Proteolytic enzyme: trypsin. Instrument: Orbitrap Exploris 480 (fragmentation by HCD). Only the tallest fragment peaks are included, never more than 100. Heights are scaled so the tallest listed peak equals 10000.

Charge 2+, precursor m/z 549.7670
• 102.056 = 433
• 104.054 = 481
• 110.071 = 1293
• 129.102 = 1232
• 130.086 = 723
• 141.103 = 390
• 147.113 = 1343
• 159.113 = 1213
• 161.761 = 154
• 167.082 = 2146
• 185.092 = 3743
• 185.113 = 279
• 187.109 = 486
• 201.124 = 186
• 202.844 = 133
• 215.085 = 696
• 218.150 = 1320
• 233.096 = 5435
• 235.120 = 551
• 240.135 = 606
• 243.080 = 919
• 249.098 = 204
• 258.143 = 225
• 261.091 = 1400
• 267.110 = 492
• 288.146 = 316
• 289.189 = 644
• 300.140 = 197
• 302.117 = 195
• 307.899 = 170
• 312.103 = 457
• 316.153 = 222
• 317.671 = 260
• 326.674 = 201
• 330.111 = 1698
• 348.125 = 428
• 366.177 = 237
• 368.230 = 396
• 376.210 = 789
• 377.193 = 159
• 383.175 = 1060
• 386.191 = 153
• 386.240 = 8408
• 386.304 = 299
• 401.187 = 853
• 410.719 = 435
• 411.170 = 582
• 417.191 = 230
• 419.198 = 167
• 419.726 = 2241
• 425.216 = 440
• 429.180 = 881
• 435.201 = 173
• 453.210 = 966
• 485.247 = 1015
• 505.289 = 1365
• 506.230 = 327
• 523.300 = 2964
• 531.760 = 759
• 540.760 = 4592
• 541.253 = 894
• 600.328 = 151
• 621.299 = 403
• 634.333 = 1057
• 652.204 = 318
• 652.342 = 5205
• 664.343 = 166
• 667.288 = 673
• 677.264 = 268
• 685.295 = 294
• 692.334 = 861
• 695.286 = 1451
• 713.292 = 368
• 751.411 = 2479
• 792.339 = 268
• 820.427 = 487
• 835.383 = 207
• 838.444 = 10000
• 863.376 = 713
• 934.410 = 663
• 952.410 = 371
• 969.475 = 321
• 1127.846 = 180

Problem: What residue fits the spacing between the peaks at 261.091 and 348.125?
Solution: The difference is 87.034, which corresponds to serine (S), residue mass 87.032.

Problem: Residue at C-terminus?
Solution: Residue: lysine (K).

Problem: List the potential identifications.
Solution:
* EMSVEHPAAK (confidence 99%)

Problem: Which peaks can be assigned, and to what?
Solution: a1+ 102.056, immonium M 104.054, immonium H 110.071, y1-H2O+ 129.102, y1-NH3+ 130.086, y1+ 147.113, internal SV-CO 159.113, internal SV 187.109, y2-NH3+ 201.124, y2+ 218.150, a2+ 233.096, internal HP 235.120, internal PAA 240.135, b2-H2O+ 243.080, internal EH-H2O 249.098, b2+ 261.091, internal EH 267.110, y3+ 289.189, internal SVE 316.153, y6-H2O++ 317.671, y6++ 326.674, b3-H2O+ 330.111, b3+ 348.125, internal VEH 366.177, y4-H2O+ 368.230, y7++ 376.210, internal HPAA 377.193, y4+ 386.240, y8-H2O++ 410.719, y8++ 419.726, b4-H2O+ 429.180, internal EHPA 435.201, internal SVEH 453.210, y9++ 485.247, y5+ 523.300, parent-H2O++ 540.760, parent-NH3++ 541.253, y6-H2O+ 634.333, y6+ 652.342, a6+ 685.295, b6-H2O+ 695.286, b6+ 713.292, y7+ 751.411, b7-H2O+ 792.339, y8-H2O+ 820.427, y8+ 838.444, b8-H2O+ 863.376, b9-H2O+ 934.410, b9+ 952.410, y9+ 969.475